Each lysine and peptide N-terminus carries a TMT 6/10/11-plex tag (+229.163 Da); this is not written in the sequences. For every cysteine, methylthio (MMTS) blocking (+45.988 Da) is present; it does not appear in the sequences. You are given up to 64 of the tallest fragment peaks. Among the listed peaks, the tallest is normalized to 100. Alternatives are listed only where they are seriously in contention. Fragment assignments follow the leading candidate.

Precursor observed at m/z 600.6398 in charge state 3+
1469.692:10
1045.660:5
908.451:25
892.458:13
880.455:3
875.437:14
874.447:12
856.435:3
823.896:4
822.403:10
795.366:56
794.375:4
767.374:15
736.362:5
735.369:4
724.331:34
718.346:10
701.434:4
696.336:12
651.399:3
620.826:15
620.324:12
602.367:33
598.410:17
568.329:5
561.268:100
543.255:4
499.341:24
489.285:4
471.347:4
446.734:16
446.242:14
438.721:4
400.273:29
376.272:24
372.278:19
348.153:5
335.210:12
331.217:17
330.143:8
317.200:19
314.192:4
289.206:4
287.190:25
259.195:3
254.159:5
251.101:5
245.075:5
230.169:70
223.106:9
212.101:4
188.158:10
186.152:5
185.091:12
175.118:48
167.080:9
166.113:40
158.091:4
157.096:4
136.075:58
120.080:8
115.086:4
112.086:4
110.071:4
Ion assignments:
| m/z | ion |
|---|---|
| 112.09 | Imm-R-NH3 |
| 136.08 | Imm-Y |
| 157.10 | internal PS-CO |
| 158.09 | y1-NH3 |
| 166.11 | y2++ |
| 167.08 | internal PS-H2O |
| 175.12 | y1 |
| 185.09 | internal PS |
| 223.11 | internal SY-CO |
| 230.17 | tag ion |
| 245.08 | internal ED |
| 251.10 | internal SY |
| 289.21 | a1 |
| 314.19 | y2-NH3 |
| 317.20 | b1 |
| 330.14 | internal PSY-H2O |
| 331.22 | y2 |
| 348.15 | internal PSY |
| 446.24 | b2 |
| 446.73 | y7++ |
| 543.26 | b3-H2O |
| 561.27 | b3 |
| 620.32 | y10++ |
| 620.83 | y10++ 13C |
| 696.34 | a4 |
| 718.35 | internal PSYVDR |
| 724.33 | b4 |
| 767.37 | a5 |
| 795.37 | b5 |
| 874.45 | y7-H2O |
| 875.44 | y7-NH3 |
| 880.46 | a6 |
| 892.46 | y7 |
| 908.45 | b6 |
| 1469.69 | b11 |
Shortlist:
1) SEDYALPSYVDRR: 99%
Chemical formula: C76[13C]4H123N20[15N]O26 | Precursor error: -4.3 ppm | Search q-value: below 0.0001 | Protein's organism: Rattus norvegicus | Observed mass: 1798.898 Da | Residues the ladder does not order: P7-D11
Further peaks fit a co-eluting peptide: GIVVPEK, charge 2, m/z 600.39; its peaks: y1 376.27, b2 400.27, b3 499.34, b4 598.41, y3 602.37, y4 701.43

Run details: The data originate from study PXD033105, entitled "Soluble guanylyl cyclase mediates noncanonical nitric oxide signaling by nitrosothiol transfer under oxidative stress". Species listed for the study: Mus musculus and Rattus norvegicus. Enzyme: trypsin. Acquisition instrument: Q Exactive HF.